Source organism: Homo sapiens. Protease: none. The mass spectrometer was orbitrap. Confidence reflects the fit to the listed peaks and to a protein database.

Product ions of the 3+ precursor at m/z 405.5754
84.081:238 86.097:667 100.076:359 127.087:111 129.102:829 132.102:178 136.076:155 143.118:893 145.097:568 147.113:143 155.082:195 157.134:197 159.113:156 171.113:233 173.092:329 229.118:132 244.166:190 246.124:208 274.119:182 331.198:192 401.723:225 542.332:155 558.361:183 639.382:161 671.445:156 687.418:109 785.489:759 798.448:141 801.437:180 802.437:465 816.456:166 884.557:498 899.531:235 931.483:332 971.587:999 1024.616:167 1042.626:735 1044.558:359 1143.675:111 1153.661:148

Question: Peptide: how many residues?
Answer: The peptide has 12 residues.

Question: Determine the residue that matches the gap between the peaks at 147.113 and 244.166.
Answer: The residue mass of proline (P) is 97.053, which matches the gap of 97.053.

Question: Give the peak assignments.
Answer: 147.11 y1, 244.17 y2, 331.20 y3, 558.36 y5, 671.45 y6, 785.49 y7, 884.56 y8, 971.59 y9, 1042.63 y10, 1143.68 y11, 173.09 b2, 129.10 y1-18, 1024.62 y10-18, 155.08 b2-18, 145.10 a2, 84.08 immonium K-17, 86.10 immonium L/I

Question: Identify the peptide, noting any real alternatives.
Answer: ATASVNLKVSPK
Assignment confidence: 99%